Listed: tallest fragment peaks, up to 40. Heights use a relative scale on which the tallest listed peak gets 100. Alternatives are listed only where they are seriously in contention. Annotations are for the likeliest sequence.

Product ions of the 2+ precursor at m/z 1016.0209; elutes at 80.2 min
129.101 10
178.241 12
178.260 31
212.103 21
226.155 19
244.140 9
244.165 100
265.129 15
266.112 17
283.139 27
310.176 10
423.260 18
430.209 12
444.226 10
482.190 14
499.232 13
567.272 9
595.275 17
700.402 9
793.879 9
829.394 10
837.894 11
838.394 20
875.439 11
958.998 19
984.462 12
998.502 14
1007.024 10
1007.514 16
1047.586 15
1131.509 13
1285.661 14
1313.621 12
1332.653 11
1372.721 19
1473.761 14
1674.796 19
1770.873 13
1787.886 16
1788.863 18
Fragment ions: y2 (244.17); y7 (700.40); y10 (1047.59); y13 (1372.72); y14 (1473.76); y18^2 (959.00); b2 (212.10); b3 (283.14); b4 (430.21); b9 (984.46); b10 (1131.51); b16 (1674.80); b16^2 (837.89); b17 (1787.89); y1-18 (129.10); y2-18 (226.16); b3-18 (265.13); b3-17 (266.11); b12-18 (1313.62); b15-17^2 (793.88); b16-17^2 (829.39); b17-17 (1770.87); precursor-18^2 (1007.02); precursor-17^2 (1007.51); internal PAFQ (444.23); b16^2+i (838.39)
Best match: NPAFQTSHTFSIGSQALPK 0.99
Mods: none
Calculated mass: 2030.0221 Da
Error: +2.5 ppm
Matched intensity: 70%
Backbone bonds with an ion: 11 of 18
Neutral mass: 2030.027 Da
Cleavage: one end was not made by the enzyme

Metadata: Yeast (Saccharomyces cerevisiae) strains expressing HA-tagged Tom40 or a Tom40-18 variant were compared with a pdr5-deletion strain carrying the empty p426-ADH vector, four replicates each. The design likely probes proteins associated with the mitochondrial outer membrane translocase Tom40. Experimental condition: organism: Saccharomyces cerevisiae. The proteins had been digested by trypsin. Method used for fragmentation: HCD.